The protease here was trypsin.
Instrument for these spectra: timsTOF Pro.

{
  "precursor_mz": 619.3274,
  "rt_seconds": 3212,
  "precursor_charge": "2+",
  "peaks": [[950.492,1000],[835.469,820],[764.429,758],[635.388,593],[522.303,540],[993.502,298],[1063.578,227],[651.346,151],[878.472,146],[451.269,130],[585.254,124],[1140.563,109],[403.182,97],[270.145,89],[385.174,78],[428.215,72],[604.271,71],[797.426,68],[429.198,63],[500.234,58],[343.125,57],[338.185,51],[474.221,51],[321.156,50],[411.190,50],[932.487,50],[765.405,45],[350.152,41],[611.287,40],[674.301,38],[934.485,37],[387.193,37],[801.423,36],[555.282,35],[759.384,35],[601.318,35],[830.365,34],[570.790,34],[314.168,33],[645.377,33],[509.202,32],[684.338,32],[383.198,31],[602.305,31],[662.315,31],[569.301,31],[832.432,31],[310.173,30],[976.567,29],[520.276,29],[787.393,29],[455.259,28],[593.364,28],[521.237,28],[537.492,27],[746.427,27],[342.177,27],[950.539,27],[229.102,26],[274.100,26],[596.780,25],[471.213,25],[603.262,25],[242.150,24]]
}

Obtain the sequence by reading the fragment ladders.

Precursor m/z = 619.3274, charge = 2+, neutral mass = 1236.640 Da.

y ladder as read from the C-terminus, with water plus a proton (19.018) as the base:
y2 338.185: +319.167 = possibly R + Y (order not shown)
y3 451.269: +113.084 = L/I
y4 522.303: +71.034 = A
y5 635.388: +113.085 = L/I
y6 764.429: +129.041 = E
y7 835.469: +71.040 = A
y8 950.492: +115.023 = D
y9 1063.578: +113.086 = L/I
Remaining mass between the last y ion and MH+: 174.07 = a gap consistent with S + S

b ladder (N-terminus first), start = proton (1.007):
b(n) 403.182: +402.175 = a gap, not read here
b(n) 474.221: +71.039 = A
b(n) 603.262: +129.041 = E
b(n) 787.393: +184.131 = possibly A + L/I (order not shown)
The gap from the last b ion to the whole peptide (MH+, less water) is 432.24, which corresponds to a gap, not read here

Putting the steps together: [174.07 Da]LDAELAL[319.167 Da]. This is not a full sequence. I and L are not distinguished.

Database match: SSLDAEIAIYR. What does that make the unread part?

- SS: calculated 174.064, observed 174.07
- YR: calculated 319.164, observed 319.167
Its calculated mass is 1236.635 Da, and the precursor gives 1236.640.

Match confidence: confident
Assignments: 270.145 (b3-H2O), 321.156 (y2-NH3), 338.185 (y2), 385.174 (b4-H2O), 403.182 (b4), 429.198 (int. LDAE), 451.269 (y3), 474.221 (b5), 522.303 (y4), 585.254 (b6-H2O), 603.262 (b6), 635.388 (y5), 746.427 (y6-H2O), 759.384 (a8), 764.429 (y6), 787.393 (b8), 835.469 (y7), 932.487 (y8-H2O), 950.492 (y8), 1063.578 (y9)